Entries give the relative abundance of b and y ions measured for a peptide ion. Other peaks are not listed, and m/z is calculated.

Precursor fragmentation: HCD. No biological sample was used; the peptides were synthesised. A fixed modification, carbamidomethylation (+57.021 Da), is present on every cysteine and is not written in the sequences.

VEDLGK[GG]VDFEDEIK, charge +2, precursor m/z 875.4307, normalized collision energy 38
147.113	32	y1
229.118	53	b2
260.197	26	y2
344.145	100	b3
389.239	9	y3
457.229	7	b4
504.266	24	y4
514.251	7	b5
559.280	3	b9^2+
618.809	3	y9^2+
633.309	19	y5
756.389	4	b6
780.377	36	y6
895.404	51	y7
994.473	54	y8
1236.611	9	y9
1293.632	18	y10
1406.716	3	y11

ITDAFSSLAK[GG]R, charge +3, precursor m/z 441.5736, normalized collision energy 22
175.119	11	y1
215.139	33	b2
244.651	7	y3^2+
301.193	12	y4^2+
330.166	5	b3
344.709	12	y5^2+
388.225	7	y6^2+
401.203	10	b4
417.257	29	y2
461.759	20	y7^2+
488.294	100	y3
497.277	14	y8^2+
548.271	12	b5
554.791	50	y9^2+
601.378	38	y4
605.315	88	y10^2+
635.304	1	b6
688.410	38	y5
722.336	7	b7
775.442	52	y6
835.420	3	b8
922.510	12	y7
993.548	6	y8

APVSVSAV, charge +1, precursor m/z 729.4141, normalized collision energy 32
118.086	3	y1
169.097	73	b2
189.123	8	y2
268.166	77	b3
276.155	26	y3
355.198	100	b4
375.224	3	y4
454.266	40	b5
462.256	13	y5
541.298	35	b6
612.335	18	b7
658.377	13	y7

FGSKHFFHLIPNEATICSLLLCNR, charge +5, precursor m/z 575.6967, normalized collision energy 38
175.119	29	y1
205.097	5	b2
289.162	13	y2
338.184	5	y5^2+
449.193	72	y3
494.743	21	b8^2+
551.285	50	b9^2+
562.277	100	y4
607.827	45	b10^2+
625.323	4	y10^2+
675.361	75	y5
704.352	6	b6
713.375	26	b12^2+
777.896	18	b13^2+
788.445	11	y6
813.415	12	b14^2+
851.420	9	b7
863.939	5	b15^2+
875.477	18	y7
988.479	8	b8
1035.507	19	y8
1101.563	10	b9
1214.647	41	b10

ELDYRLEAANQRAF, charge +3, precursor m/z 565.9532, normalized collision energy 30
166.086	6	y1
237.123	3	y2
243.134	7	b2
318.167	5	y5^2+
339.166	2	b5^2+
353.685	2	y6^2+
389.204	3	y7^2+
393.224	11	y3
521.283	23	y4
588.318	13	y10^2+
635.326	54	y5
669.849	45	y11^2+
677.325	6	b5
706.363	25	y6
727.363	100	y12^2+
777.400	29	y7
783.905	10	y13^2+
906.443	4	y8

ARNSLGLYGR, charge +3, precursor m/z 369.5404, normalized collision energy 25
175.119	8	y1
198.106	7	y3^2+
215.114	9	b4^2+
228.146	2	b2
232.140	22	y2
254.648	5	y4^2+
300.167	1	b6^2+
342.188	6	b3
395.204	100	y3
429.220	59	b4
508.288	16	y4
542.305	13	b5
565.309	100	y5
599.326	53	b6
712.410	8	b7

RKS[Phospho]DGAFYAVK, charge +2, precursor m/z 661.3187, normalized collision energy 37
147.113	100	y1
246.181	51	y2
285.203	17	b2
317.218	23	y3
480.282	14	y4
503.213	6	b8^2+
567.229	13	b4
695.287	14	b6
755.409	7	y7
842.356	24	b7
1005.419	14	b8
1076.456	21	b9

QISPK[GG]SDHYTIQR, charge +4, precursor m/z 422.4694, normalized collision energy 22
175.119	3	y1
242.150	6	b2
303.178	19	y2
329.182	3	b3
334.690	3	b5^2+
340.690	7	y5^2+
409.219	16	y6^2+
416.262	13	y3
421.214	9	y9^3+
426.235	4	b4
453.565	84	y10^3+
466.733	11	y7^2+
482.576	63	y11^3+
510.249	100	y8^2+
517.309	21	y4
520.271	5	y12^3+
631.318	5	y9^2+
636.304	2	b10^2+
679.844	10	y10^2+
680.373	13	y5
723.360	3	y11^2+

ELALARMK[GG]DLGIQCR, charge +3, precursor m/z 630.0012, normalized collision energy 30
175.119	4	y1
243.134	14	b2
314.171	7	b3
335.150	4	y2
373.703	2	y6^2+
463.208	13	y3
552.285	1	y8^2+
576.292	7	y4
633.314	36	y5
695.856	12	y10^2+
731.374	59	y11^2+
746.398	16	y6
785.434	4	b7
787.916	40	y12^2+
823.435	100	y13^2+
861.425	12	y7
879.977	4	y14^2+
1103.563	1	y8

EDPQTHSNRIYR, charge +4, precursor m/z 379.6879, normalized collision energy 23
315.839	2	y7^3+
349.521	6	y8^3+
392.207	4	y9^3+
404.725	5	y6^2+
424.558	100	y10^3+
462.901	4	y11^3+
473.254	3	y7^2+
523.778	14	y8^2+
587.807	8	y9^2+